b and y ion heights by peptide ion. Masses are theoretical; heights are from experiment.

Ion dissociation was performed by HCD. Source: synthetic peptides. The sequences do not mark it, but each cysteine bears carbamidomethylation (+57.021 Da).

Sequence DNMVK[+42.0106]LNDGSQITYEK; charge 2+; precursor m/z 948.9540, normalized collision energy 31
147.1128:8 <y1>;230.0771:100 <b2>;276.1554:11 <y2>;361.1176:68 <b3>;439.2187:18 <y3>;460.1860:22 <b4>;540.2664:39 <y4>;630.2916:16 <b5>;
653.3505:12 <y5>;719.3646:2 <y12²⁺>;743.3756:5 <b6>;781.4091:7 <y6>;868.4411:6 <y7>;925.4625:26 <y8>;1040.4895:22 <y9>;1154.5323:62 <y10>;
1267.6165:55 <y11>;1437.7220:41 <y12>;1536.7904:6 <y13>

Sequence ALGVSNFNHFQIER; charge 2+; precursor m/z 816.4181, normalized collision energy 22
175.1190:32 <y1>;185.1284:9 <b2>;242.1499:27 <b3>;304.1616:14 <y2>;341.2183:23 <b4>;417.2456:14 <y3>;428.2504:9 <b5>;542.2933:8 <b6>;
545.3042:22 <y4>;602.7965:15 <y9²⁺>;646.3126:62 <y10²⁺>;689.3617:12 <b7>;692.3726:27 <y5>;695.8467:17 <y11²⁺>;724.3575:100 <y12²⁺>;780.8995:10 <y13²⁺>;
803.4046:6 <b8>;829.4315:27 <y6>;940.4636:20 <b9>;943.4744:39 <y7>;1087.5320:13 <b10>;1090.5428:26 <y8>;1204.5858:19 <y9>;1215.5906:11 <b11>;
1291.6178:55 <y10>;1328.6746:11 <b12>;1457.7172:19 <b13>

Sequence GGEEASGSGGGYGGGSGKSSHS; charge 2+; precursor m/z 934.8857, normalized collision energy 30
115.0502:14 <b2>;243.1088:48 <y2>;244.0928:49 <b3>;330.1408:30 <y3>;373.1354:41 <b4>;417.1729:41 <y4>;444.1725:30 <b5>;531.2045:20 <b6>;
545.2678:11 <y5>;569.2496:2 <y13²⁺>;588.2260:13 <b7>;597.7603:9 <y14²⁺>;602.2892:28 <y6>;641.2764:14 <y15²⁺>;669.7871:24 <y16²⁺>;675.2580:15 <b8>;
689.3213:17 <y7>;713.3031:61 <y17²⁺>;732.2795:7 <b9>;746.3428:25 <y8>;748.8217:61 <y18²⁺>;789.3010:6 <b10>;803.3642:42 <y9>;813.3430:32 <y19²⁺>;
813.8350:19 <b20²⁺>;846.3224:7 <b11>;860.3857:100 <y10>;877.8643:10 <y20²⁺>;882.3644:46 <b21²⁺>;906.3750:9 <y21²⁺>;1009.3857:14 <b12>;1023.4490:29 <y11>;
1066.4072:4 <b13>;1080.4705:35 <y12>;1123.4287:3 <b14>;1137.4919:43 <y13>;1180.4502:3 <b15>;1194.5134:76 <y14>;1267.4822:2 <b16>;1281.5454:43 <y15>;
1338.5669:77 <y16>;1425.5989:71 <y17>;1452.5986:5 <b18>;1496.6360:18 <y18>;1539.6306:3 <b19>;1626.6626:7 <b20>

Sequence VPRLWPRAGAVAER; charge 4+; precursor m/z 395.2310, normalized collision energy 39
175.1190:100 <y1>;188.1030:1 <y3²⁺>;197.1284:2 <b2>;304.1616:18 <y2>;353.2296:8 <b3>;375.1987:54 <y3>;415.2356:4 <y8²⁺>;453.2770:6 <b7²⁺>;
461.2652:6 <y12³⁺>;463.7620:41 <y9²⁺>;466.3136:3 <b4>;474.2671:16 <y4>;493.6161:83 <y13³⁺>;517.3063:13 <b9²⁺>;545.3042:50 <y5>;552.8249:19 <b10²⁺>;
556.8016:17 <y10²⁺>;602.3256:22 <y6>;613.3436:30 <y11²⁺>;652.3929:5 <b5>;673.3628:28 <y7>

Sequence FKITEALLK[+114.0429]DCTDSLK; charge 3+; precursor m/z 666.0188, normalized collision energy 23
147.1128:6 <y1>;260.1969:2 <y2>;276.1707:32 <b2>;347.2289:9 <y3>;389.2547:13 <b3>;402.2367:2 <b7²⁺>;458.7787:4 <b8²⁺>;462.2558:3 <y4>;
490.3024:2 <b4>;540.7531:30 <y8²⁺>;563.3035:6 <y5>;579.8477:25 <b9²⁺>;597.2952:33 <y9²⁺>;619.3450:6 <b5>;637.3611:13 <b10²⁺>;653.8372:11 <y10²⁺>;
689.3558:11 <y11²⁺>;690.3821:12 <b6>;717.3765:3 <b11²⁺>;723.3342:13 <y6>;753.8771:7 <y12²⁺>;767.9003:4 <b12²⁺>;803.4662:27 <b7>;804.4009:36 <y13²⁺>;
825.4138:7 <b13²⁺>;838.3611:50 <y7>;860.9429:100 <y14²⁺>;868.9298:4 <b14²⁺>;916.5502:19 <b8>;924.9904:6 <y15²⁺>;925.4719:10 <b15²⁺>;1080.4990:26 <y8>;
1158.6881:2 <b9>;1193.5830:8 <y9>;1306.6671:2 <y10>

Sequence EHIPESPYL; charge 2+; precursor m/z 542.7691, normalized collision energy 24
132.1019:66 <y1>;267.1088:10 <b2>;295.1652:24 <y2>;347.1638:4 <b6²⁺>;380.1928:44 <b3>;392.2180:62 <y3>;395.6901:77 <b7²⁺>;477.2218:24 <b8²⁺>;
479.2500:13 <y4>;606.2882:12 <b5>;693.3203:83 <b6>;705.3454:12 <y6>;790.3730:17 <b7>;953.4363:100 <b8>